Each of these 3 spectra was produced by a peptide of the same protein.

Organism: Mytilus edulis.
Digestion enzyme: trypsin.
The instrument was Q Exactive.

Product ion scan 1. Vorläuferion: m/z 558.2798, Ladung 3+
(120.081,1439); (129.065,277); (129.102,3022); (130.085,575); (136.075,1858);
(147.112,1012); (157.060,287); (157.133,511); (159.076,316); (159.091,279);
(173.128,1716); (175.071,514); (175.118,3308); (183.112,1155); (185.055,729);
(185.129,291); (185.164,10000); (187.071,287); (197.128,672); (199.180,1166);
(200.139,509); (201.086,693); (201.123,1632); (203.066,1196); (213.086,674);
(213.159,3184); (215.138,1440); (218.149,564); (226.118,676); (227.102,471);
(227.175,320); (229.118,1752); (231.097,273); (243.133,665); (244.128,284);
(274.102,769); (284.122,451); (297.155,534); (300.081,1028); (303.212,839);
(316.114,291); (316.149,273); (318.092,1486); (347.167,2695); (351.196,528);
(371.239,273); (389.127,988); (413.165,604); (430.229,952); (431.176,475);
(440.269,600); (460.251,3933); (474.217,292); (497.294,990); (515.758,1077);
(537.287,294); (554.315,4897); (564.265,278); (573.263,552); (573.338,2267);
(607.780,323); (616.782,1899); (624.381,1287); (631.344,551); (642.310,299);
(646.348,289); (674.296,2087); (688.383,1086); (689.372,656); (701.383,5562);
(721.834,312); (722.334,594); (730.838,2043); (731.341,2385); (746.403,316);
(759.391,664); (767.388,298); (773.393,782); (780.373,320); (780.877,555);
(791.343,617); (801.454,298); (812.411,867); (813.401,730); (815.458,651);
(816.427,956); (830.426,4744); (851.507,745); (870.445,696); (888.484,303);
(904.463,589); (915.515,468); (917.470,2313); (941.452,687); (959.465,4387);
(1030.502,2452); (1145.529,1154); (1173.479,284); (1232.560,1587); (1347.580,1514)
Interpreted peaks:
* 175.118 = y1
* 303.212 = y2
* 440.269 = y3
* 497.294 = y4
* 554.315 = y5
* 701.383 = y6
* 351.196 = y6++
* 830.426 = y7
* 959.465 = y8
* 1030.502 = y9
* 515.758 = y9++
* 1145.529 = y10
* 573.263 = y10++
* 1232.560 = y11
* 616.782 = y11++
* 1347.580 = y12
* 674.296 = y12++
* 730.838 = y13++
* 780.373 = y14++
* 213.159 = b2
* 537.287 = y5-NH3
* 812.411 = y7-H2O
* 813.401 = y7-NH3
* 941.452 = y8-H2O
* 564.265 = y10-H2O++
* 607.780 = y11-H2O++
* 721.834 = y13-H2O++
* 722.334 = y13-NH3++
* 185.164 = a2
* 159.076 = int DA-CO
* 175.071 = int DS-CO
* 185.055 = int DS-H2O
* 187.071 = int DA
* 201.086 = int AE
* 201.123 = int LD-CO
* 203.066 = int DS
* 229.118 = int LD
* 274.102 = int SDA
* 300.081 = int DSD-H2O
* 316.114 = int DAE
* 316.149 = int LDS
* 318.092 = int DSD
* 389.127 = int DSDA
* 431.176 = int LDSD
* 120.081 = Imm-F
* 731.341 = y13++ isotope
* 780.877 = y14++ isotope
Best hit: LVLDSDAEEFGGHKR
Match confidence: 0.99

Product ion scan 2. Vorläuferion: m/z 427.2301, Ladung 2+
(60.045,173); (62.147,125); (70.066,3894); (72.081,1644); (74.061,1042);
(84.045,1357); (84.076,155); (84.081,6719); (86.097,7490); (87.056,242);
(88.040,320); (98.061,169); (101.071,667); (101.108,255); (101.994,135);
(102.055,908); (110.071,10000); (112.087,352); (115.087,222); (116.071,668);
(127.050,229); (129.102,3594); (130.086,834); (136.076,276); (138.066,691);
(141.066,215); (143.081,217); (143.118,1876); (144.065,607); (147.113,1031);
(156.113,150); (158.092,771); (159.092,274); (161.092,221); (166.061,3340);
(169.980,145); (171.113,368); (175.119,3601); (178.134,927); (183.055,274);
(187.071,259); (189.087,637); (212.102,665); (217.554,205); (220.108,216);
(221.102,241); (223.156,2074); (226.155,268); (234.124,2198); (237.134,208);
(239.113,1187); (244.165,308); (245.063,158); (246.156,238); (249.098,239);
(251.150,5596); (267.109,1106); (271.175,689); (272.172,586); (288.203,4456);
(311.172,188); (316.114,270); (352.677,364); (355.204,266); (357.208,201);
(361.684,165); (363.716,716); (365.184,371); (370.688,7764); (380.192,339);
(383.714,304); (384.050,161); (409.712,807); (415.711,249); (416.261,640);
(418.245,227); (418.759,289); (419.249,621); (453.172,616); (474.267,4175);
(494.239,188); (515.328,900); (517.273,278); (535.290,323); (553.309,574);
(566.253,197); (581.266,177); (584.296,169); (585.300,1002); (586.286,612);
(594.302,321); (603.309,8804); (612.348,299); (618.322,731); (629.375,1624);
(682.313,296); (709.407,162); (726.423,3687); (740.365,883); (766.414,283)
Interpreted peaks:
* 175.119 = y1
* 288.203 = y2
* 474.267 = y4
* 603.309 = y5
* 740.365 = y6
* 370.688 = y6++
* 251.150 = b2
* 380.192 = b3
* 566.253 = b5
* 158.092 = y1-NH3
* 271.175 = y2-NH3
* 585.300 = y5-H2O
* 586.286 = y5-NH3
* 361.684 = y6-H2O++
* 223.156 = a2
* 187.071 = int EG
* 239.113 = int HE-CO
* 249.098 = int HE-H2O
* 267.109 = int HE
* 316.114 = int EGE
* 453.172 = int HEGE
* 84.045 = Imm-E-H2O
* 86.097 = Imm-L/I
* 102.055 = Imm-E
* 110.071 = Imm-H
* 112.087 = Imm-R-NH3
Best hit: LHEGEIR
Match confidence: 0.99

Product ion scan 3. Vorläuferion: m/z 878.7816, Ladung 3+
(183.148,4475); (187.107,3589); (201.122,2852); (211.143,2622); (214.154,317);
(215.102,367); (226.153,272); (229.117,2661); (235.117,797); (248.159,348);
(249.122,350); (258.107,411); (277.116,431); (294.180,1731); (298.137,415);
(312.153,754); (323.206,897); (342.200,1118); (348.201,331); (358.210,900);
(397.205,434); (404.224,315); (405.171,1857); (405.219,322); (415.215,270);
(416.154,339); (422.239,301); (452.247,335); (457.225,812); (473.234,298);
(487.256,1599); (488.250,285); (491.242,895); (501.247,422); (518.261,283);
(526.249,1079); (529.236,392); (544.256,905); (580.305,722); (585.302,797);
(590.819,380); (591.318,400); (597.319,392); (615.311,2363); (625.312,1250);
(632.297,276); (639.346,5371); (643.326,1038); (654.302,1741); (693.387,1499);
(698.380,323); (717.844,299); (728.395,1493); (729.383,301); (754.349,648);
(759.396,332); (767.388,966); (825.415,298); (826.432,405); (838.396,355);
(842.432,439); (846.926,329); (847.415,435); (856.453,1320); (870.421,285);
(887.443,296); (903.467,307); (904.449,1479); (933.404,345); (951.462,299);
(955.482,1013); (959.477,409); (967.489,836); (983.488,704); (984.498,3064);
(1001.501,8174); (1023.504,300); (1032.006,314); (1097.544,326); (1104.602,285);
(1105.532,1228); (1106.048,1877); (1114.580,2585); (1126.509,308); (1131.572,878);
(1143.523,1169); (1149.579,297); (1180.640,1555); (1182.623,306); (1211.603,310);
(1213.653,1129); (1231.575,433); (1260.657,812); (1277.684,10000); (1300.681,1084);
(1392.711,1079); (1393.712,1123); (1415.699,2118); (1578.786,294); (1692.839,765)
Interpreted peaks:
* 294.180 = y2
* 422.239 = y3
* 585.302 = y4
* 698.380 = y5
* 826.432 = y6
* 955.482 = y7
* 1180.640 = y9
* 590.819 = y9++
* 1277.684 = y10
* 639.346 = y10++
* 1392.711 = y11
* 1578.786 = y12
* 1692.839 = y13
* 846.926 = y13++
* 903.467 = y14++
* 967.489 = y15++
* 1032.006 = y16++
* 1105.532 = y17++
* 215.102 = b2
* 312.153 = b3
* 404.224 = y3-H2O
* 405.219 = y3-NH3
* 1260.657 = y10-NH3
* 838.396 = y13-NH3++
* 1023.504 = y16-NH3++
* 187.107 = a2
* 323.206 = int PPK
* 358.210 = int PIF
* 416.154 = int NWD
* 452.247 = int PPKE
* 487.256 = int PIFE
* 518.261 = int IFEQ
* 529.236 = int INWD
* 580.305 = int PPKEQ
* 615.311 = int PIFEQ
* 693.387 = int PPKEQL
* 728.395 = int PIFEQI
* 759.396 = int PKEQLY
* 591.318 = y9++ isotope
* 1393.712 = y11 isotope
Best hit: DVPIFEQINWDPPKEQLYQFK
Match confidence: 0.99
Likely interfering peptide: DLLDSVLPHLYNETK (2+), giving b2 229.117, y2 248.159, b3 342.200, b4 457.225, y4 491.242, b5 544.256, b6 643.326, y5 654.302, y6 767.388, y7 904.449, y8 1001.501, y9 1114.580, y10 1213.653, y11 1300.681

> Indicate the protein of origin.
1,4-alpha-glucan branching enzyme (MEDL_23370, A0A8S3RKR2).

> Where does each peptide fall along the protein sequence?
LHEGEIR (25-31), DVPIFEQINWDPPKEQLYQFK (154-174), LVLDSDAEEFGGHKR (637-651).

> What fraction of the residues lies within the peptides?
43 of its 688 residues (6%).